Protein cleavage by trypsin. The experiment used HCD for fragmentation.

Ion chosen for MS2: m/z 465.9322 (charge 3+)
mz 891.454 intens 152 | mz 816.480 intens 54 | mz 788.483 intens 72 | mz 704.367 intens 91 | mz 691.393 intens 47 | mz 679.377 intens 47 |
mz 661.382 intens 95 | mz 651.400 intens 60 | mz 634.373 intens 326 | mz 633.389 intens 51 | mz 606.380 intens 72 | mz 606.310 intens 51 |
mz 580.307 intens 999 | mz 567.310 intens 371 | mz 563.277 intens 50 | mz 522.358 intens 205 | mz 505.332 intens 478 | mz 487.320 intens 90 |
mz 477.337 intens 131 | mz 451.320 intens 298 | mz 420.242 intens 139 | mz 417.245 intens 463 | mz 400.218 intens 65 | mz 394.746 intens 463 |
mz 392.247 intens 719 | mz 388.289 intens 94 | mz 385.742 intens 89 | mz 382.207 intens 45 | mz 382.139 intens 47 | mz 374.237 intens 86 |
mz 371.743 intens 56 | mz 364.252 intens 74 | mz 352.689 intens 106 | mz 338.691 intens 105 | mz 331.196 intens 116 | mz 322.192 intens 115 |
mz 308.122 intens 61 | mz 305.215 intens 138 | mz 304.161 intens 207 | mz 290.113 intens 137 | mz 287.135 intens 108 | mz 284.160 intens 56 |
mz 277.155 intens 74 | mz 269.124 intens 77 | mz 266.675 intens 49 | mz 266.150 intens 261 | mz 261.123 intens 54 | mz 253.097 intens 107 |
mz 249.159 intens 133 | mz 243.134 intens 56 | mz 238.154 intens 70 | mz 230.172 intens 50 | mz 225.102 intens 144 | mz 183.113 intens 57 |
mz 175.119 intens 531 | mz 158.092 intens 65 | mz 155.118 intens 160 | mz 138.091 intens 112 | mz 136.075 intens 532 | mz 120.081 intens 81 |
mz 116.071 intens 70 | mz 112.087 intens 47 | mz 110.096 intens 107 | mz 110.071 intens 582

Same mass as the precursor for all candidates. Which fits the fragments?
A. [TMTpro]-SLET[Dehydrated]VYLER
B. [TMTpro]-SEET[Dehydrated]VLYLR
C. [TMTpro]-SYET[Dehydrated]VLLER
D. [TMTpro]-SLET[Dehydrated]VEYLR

Choice A ([TMTpro]-SLET[Dehydrated]VYLER). For the b and y ions, the match counts are 10 for A, 2 for B, 4 for C and 8 for D.

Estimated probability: 0.90
Peaks accounted for: 112.087 R-NH3 immonium, 136.075 Y immonium, 155.118 int T[Dehydrated]V-CO, 158.092 y1-NH3, 175.119 y1, 183.113 int T[Dehydrated]V, 243.134 int LE, 249.159 int YL-CO, 277.155 int YL, 287.135 y2-NH3, 304.161 y2, 305.215 whole tag, 364.252 a1, 392.247 b1, 400.218 y3-NH3, 417.245 y3, 477.337 a2, 487.320 b2-H2O, 505.332 b2, 563.277 y4-NH3, 580.307 y4, 606.380 a3, 634.373 b3, 679.377 y5, 788.483 a5, 816.480 b5, 891.454 y7